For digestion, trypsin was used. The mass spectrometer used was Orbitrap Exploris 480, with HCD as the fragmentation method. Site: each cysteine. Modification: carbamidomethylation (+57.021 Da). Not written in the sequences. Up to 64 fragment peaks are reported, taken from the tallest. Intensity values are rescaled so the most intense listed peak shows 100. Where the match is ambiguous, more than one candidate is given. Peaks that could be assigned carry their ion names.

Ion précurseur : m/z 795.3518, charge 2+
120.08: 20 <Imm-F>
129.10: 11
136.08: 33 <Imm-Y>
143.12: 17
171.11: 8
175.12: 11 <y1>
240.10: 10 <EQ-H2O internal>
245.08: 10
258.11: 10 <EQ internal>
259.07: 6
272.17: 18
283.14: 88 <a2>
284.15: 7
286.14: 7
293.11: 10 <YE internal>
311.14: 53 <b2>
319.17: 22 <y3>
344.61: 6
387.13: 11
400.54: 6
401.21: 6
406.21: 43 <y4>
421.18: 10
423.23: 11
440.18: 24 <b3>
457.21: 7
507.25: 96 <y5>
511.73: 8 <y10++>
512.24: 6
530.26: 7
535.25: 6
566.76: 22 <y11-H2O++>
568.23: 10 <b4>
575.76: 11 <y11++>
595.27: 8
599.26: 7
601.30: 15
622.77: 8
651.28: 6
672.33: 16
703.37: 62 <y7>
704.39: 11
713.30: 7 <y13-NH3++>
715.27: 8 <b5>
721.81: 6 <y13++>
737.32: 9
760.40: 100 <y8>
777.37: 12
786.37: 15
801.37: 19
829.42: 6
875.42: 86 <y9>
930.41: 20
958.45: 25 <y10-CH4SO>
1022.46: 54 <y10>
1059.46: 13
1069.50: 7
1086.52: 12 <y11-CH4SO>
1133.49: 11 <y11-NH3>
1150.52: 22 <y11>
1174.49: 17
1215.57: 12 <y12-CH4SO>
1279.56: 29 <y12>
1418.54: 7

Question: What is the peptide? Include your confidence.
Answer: FYEQM(ox)N(deam)GPVTSGSR (99%)